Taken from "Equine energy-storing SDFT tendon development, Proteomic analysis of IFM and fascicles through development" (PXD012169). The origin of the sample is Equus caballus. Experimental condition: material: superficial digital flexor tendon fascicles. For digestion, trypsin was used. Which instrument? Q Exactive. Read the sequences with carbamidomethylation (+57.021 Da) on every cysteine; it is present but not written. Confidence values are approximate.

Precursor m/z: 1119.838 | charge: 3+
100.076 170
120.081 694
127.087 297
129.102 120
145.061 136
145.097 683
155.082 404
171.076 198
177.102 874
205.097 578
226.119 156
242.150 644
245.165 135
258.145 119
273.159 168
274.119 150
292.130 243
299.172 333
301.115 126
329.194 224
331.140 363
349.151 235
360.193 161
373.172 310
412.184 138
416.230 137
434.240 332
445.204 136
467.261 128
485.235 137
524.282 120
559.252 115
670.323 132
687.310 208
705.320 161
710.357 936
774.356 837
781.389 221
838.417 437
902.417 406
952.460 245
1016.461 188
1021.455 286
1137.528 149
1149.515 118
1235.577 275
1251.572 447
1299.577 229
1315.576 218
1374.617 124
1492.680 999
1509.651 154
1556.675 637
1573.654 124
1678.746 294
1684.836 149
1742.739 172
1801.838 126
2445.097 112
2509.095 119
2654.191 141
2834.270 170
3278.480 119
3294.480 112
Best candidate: unknown
Precursor neutral mass: 3356.492 Da